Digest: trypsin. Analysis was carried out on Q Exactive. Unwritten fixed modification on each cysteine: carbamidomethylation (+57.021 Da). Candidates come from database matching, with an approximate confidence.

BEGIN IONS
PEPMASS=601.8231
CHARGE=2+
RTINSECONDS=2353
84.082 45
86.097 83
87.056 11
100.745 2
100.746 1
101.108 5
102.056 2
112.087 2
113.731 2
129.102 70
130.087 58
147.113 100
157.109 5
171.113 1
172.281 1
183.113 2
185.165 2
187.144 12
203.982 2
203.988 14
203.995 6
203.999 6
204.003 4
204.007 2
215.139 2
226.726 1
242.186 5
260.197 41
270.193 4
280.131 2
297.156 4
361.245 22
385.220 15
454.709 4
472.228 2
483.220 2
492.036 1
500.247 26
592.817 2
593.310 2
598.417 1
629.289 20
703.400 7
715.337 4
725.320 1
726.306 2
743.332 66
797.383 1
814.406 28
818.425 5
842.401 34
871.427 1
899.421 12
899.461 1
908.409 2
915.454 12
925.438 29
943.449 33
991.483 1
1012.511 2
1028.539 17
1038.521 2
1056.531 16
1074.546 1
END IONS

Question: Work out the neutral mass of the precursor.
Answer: Neutral mass = 2 × (m/z − 1.00728) = 1201.632 Da.

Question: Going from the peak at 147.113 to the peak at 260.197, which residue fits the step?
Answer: Here the gap is 113.084, a match for leucine or isoleucine (L/I) with its residue mass of 113.084.

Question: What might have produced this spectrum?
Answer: RLDDENVTLK
ID confidence: 0.99

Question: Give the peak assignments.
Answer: 84.082 is imm. K-NH3; 86.097 is imm. L/I; 87.056 is imm. N; 101.108 is imm. K; 102.056 is imm. E; 112.087 is imm. R-NH3; 129.102 is y1-H2O; 130.087 is y1-NH3; 147.113 is y1; 187.144 is internal TL-CO; 215.139 is internal TL; 242.186 is y2-H2O; 260.197 is y2; 270.193 is b2; 361.245 is y3; 385.220 is b3; 472.228 is b8++; 483.220 is b4-NH3; 500.247 is b4; 592.817 is precursor-H2O++; 593.310 is precursor-NH3++; 629.289 is b5; 703.400 is y6; 715.337 is a6; 725.320 is b6-H2O; 726.306 is b6-NH3; 743.332 is b6; 814.406 is a7; 818.425 is y7; 842.401 is b7; 915.454 is a8; 925.438 is b8-H2O; 943.449 is b8; 1028.539 is a9; 1038.521 is b9-H2O; 1056.531 is b9